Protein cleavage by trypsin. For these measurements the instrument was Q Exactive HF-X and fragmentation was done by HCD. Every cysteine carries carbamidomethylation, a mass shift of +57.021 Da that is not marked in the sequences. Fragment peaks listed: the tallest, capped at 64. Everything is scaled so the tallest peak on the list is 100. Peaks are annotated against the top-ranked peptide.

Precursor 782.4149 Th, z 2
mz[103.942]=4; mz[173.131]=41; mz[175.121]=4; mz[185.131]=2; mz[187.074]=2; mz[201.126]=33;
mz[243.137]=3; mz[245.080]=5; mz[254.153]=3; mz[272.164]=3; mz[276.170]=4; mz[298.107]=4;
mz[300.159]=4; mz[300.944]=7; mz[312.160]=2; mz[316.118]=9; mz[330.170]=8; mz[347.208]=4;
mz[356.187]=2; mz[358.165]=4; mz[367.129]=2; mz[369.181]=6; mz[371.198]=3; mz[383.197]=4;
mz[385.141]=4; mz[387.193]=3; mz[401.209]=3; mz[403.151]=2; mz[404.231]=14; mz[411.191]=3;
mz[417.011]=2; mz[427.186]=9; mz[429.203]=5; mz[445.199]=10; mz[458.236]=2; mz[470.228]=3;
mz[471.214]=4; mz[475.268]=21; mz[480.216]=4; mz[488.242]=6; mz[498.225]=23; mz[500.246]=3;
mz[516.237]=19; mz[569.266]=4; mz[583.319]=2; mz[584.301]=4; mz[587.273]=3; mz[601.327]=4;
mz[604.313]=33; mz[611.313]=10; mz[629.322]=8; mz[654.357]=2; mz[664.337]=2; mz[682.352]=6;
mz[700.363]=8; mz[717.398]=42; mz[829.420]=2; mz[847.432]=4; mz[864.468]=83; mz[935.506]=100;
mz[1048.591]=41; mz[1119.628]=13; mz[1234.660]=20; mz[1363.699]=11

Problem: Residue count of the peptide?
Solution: Length: 15 residues.

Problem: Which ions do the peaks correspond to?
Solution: 935.51 -> y9, 864.47 -> y8, 717.40 -> y7, 173.13 -> a2, 1048.59 -> y10, 604.31 -> y6, 201.13 -> b2, 498.23 -> b5-H2O, 475.27 -> y5, 1234.66 -> y12, 516.24 -> b5, 404.23 -> y4, 1119.63 -> y11, 1363.70 -> y13, 611.31 -> b6-H2O, 445.20 -> b4, 316.12 -> EDA internal, 427.19 -> b4-H2O, 700.36 -> b7, 330.17 -> b3, 629.32 -> b6, 488.24 -> a5, 682.35 -> y13++, 429.20 -> LEDA internal, 245.08 -> ED internal, 300.16 -> DAL internal, 358.17 -> LED internal, 276.17 -> y2, 175.12 -> y1, 847.43 -> b8, 601.33 -> a6, 347.21 -> y3, 298.11 -> EDA-H2O internal, 371.20 -> DALA internal, 243.14 -> LE internal, 312.16 -> b3-H2O, 185.13 -> AL internal, 829.42 -> b8-H2O, 187.07 -> DA internal

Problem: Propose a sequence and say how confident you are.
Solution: SLEDALAFIEAGATR (confident)

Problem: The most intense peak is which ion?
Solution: The peak at m/z 935.506 belongs to y9, i.e. the last 9 residues (AFIEAGATR), charge 1+.

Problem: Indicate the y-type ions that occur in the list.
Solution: y1, y2, y3, y4, y5, y6, y7, y8, y9, y10, y11, y12 and y13.